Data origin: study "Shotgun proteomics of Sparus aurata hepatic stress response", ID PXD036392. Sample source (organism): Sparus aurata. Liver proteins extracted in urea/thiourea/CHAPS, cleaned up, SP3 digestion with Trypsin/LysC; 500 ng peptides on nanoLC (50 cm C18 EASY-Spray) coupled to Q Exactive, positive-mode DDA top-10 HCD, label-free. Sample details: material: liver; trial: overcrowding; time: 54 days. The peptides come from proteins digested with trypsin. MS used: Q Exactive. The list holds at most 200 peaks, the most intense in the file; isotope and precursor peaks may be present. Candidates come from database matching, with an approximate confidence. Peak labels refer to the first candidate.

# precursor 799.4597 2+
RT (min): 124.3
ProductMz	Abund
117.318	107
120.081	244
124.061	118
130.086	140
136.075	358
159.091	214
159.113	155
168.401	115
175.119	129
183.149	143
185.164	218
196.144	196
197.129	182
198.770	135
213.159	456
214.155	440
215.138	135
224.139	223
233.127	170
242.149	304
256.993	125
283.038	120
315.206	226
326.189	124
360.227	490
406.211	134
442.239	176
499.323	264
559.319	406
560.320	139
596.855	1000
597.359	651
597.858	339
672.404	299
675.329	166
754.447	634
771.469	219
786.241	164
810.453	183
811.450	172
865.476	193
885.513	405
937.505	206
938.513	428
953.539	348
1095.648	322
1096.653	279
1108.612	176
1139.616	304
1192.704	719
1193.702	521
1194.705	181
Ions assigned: [(499.323, "y(5)"), (754.447, "y(8) +PSA"), (953.539, "y(10) +AQ"), (1139.616, "y(11) +W"), (213.159, "b(2) +VL"), (360.227, "b(3) +F"), (130.086, "y(1)-NH3"), (865.476, "y(9)-NH3"), (185.164, "a(2)"), (120.081, "immonium F"), (159.091, "immonium W")]
Candidate peptides: {"VLFVWAQPSAPAALK": "90%"}
Modifications: none
Chemical formula: C78H120N18O18
Calculated monoisotopic mass: 1596.9028 Da
Mass error: +1.3 ppm
Intensity explained: 25%
Cleavages seen: 6 of 14
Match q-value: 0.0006
Precursor neutral mass: 1596.905 Da
Stretches of unproven order: V1-L2, A6-Q7, P8-A10, P11-K15
Another precursor seems to contribute: QIYPPINVLPSLSR [z=2] - y(1) 175.119, b(2) 242.149, y(5) 559.319, y(6) 672.404, y(7) 771.469, y(8) 885.513, y(10) 1095.648, y(11) 1192.704